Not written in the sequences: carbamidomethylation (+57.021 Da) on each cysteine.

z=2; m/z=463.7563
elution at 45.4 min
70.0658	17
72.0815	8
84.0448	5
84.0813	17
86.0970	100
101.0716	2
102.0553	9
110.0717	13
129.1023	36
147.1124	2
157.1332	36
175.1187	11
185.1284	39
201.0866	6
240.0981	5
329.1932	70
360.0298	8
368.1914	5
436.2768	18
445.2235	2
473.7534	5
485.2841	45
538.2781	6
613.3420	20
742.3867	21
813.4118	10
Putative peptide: LAEQGVPGR, firm, 99%
Mass error: -0.1 ppm
Protein match: tRNA N6-adenosine threonylcarbamoyltransferase (tsaD, Q88QU6)
Species: Pseudomonas putida
Order not fixed by the main ion series: L1-A2, G5-V6, P7-G8
Matched peaks: imm P 70.0658 | imm V 72.0815 | imm E-H2O 84.0448 | imm L/I 86.0970 | imm Q 101.0716 | imm E 102.0553 | a2 157.1332 | y1 175.1187 | b2 185.1284 | internal-AE 201.0866 | y3 329.1932 | y5 485.2841 | y6 613.3420 | y7 742.3867

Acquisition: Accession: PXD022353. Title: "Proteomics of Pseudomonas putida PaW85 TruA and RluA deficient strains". organism=Pseudomonas putida KT2440. Experimental condition: strain: PaW85 (KT2440 isogenic); material: whole cells; genotype: rluA deletion; medium: M9 glucose + casamino acids; time: mid-log phase. The enzyme used for digestion was trypsin. MS instrument: LTQ Orbitrap XL.